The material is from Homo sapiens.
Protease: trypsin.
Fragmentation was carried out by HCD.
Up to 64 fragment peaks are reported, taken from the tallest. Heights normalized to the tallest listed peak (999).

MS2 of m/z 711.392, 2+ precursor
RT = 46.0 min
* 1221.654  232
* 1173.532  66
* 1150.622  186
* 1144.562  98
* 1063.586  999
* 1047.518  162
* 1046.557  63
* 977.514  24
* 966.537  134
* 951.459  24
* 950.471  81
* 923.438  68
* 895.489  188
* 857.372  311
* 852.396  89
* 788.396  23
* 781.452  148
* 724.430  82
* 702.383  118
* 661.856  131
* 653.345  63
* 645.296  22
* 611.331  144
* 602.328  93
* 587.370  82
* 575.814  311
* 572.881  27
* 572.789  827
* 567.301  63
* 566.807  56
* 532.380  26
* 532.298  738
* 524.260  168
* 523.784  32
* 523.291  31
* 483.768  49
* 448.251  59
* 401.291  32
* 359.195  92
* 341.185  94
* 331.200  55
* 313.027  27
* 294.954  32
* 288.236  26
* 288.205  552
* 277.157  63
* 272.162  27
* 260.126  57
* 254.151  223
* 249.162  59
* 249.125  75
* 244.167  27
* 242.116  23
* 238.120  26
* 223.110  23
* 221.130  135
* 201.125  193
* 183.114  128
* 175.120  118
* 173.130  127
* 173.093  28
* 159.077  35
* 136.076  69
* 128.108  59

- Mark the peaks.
  175.120 (y1), 288.205 (y2), 401.291 (y3), 587.370 (y4), 724.430 (y5), 781.452 (y6), 895.489 (y7), 448.251 (y7^2+), 966.537 (y8), 483.768 (y8^2+), 1063.586 (y9), 532.298 (y9^2+), 1150.622 (y10), 575.814 (y10^2+), 1221.654 (y11), 611.331 (y11^2+), 661.856 (y12^2+), 201.125 (b2), 272.162 (b3), 359.195 (b4), 1046.557 (y9-17), 523.784 (y9-17^2+), 566.807 (y10-18^2+), 567.301 (y10-17^2+), 602.328 (y11-18^2+), 653.345 (y12-17^2+), 183.114 (b2-18), 254.151 (b3-18), 341.185 (b4-18), 173.130 (a2), 244.167 (a3), 331.200 (a4), 702.383 (precursor-18^2+), 159.077 (internal-AS), 173.093 (internal-TA), 242.116 (internal-TAS-18), 260.126 (internal-TAS)

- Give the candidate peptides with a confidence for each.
  VTASPANGHWLLR (confidence 99%)

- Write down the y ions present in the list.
  y1, y2, y3, y4, y5, y6, y7, y8, y9, y10, y11 and y12.

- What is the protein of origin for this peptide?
  Erythroid membrane-associated protein (ERMAP, Q96PL5), residues 320 to 332.

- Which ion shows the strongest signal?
  The peak at m/z 1063.586 is y9: the last 9 residues (PANGHWLLR), charge 1+.

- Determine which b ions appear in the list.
  b2, b3 and b4.